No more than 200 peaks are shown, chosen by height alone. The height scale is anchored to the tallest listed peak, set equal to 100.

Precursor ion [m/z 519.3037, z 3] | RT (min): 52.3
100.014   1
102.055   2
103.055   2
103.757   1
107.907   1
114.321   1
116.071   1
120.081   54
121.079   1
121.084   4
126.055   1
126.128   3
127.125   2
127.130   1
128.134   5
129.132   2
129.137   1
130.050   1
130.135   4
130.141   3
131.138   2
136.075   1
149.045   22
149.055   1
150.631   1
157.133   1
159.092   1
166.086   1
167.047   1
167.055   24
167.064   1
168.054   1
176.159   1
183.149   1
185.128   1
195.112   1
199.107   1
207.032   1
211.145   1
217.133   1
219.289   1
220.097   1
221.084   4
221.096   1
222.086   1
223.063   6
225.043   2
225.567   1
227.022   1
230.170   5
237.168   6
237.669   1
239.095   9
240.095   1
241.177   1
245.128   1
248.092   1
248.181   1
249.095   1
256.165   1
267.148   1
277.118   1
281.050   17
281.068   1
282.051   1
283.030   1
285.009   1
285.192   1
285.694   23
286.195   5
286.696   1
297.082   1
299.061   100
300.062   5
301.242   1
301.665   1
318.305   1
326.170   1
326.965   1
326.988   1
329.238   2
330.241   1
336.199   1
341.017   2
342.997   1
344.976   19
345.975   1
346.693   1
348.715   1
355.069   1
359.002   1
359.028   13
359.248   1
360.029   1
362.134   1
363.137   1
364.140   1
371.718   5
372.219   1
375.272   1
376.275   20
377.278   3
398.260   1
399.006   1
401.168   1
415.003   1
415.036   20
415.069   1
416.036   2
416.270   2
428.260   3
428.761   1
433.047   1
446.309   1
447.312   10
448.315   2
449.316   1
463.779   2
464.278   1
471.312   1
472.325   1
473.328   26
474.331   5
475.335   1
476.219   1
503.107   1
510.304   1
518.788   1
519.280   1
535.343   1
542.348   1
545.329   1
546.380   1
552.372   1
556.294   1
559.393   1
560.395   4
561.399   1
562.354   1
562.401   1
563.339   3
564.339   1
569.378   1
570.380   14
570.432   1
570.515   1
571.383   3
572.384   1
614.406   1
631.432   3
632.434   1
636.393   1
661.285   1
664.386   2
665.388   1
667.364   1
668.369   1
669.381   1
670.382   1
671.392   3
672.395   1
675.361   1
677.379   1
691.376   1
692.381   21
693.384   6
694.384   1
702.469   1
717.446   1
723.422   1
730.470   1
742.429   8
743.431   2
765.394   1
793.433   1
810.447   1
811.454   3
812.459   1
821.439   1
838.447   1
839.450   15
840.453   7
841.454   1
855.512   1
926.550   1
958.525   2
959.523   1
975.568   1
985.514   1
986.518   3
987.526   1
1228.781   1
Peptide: [TMT6plex]-VSFEFFPPK[TMT6plex]
P(correct): 99%
Not ruled out: n/a
Matched intensity: 44%
Cleavages seen: 8 of 8
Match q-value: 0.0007
Protein: Methylenetetrahydrofolate reductase (metF, A0A6P1ZMM6)
Species: Oceanidesulfovibrio marinus
Measured neutral mass: 1554.889 Da
Order taken from the database: none
Assignments:
102.06  E immonium
120.08  F immonium
121.08  F immonium isotope
126.13  reporter ion
127.13  reporter ion
127.13  reporter ion
128.13  reporter ion
129.13  reporter ion
129.14  reporter ion
130.14  reporter ion
130.14  reporter ion
131.14  reporter ion
230.17  cleaved tag
237.17  y2++
237.67  y2++ isotope
285.69  y3++
286.20  y3++ isotope
286.70  y3++ 2nd isotope
301.24  a1
329.24  b1
330.24  b1 isotope
359.25  y1-NH3
376.28  y1
377.28  y1 isotope
398.26  b2-H2O
416.27  b2
473.33  y2
474.33  y2 isotope
475.34  y2 2nd isotope
535.34  a3
545.33  b3-H2O
552.37  y3-H2O
563.34  b3
564.34  b3 isotope
570.38  y3
571.38  y3 isotope
572.38  y3 2nd isotope
664.39  a4
665.39  a4 isotope
692.38  b4
693.38  b4 isotope
694.38  b4 2nd isotope
717.45  y4
811.45  a5
812.46  a5 isotope
821.44  b5-H2O
839.45  b5
840.45  b5 isotope
841.45  b5 2nd isotope
958.53  a6
959.52  a6 isotope
986.52  b6
987.53  b6 isotope

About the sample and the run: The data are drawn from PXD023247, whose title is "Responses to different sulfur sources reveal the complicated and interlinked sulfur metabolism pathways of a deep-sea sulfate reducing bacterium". The specimen is from Oceanidesulfovibrio marinus. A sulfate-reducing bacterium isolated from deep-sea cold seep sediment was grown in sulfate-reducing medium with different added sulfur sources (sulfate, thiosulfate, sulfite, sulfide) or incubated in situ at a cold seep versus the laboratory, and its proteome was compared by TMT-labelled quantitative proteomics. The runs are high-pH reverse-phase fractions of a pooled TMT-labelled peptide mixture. Recorded for this sample: run type: fraction series; strain: CS1; material: cells. Proteins were subjected to digestion with trypsin. Instrument: Q Exactive Plus (fragmentation by HCD).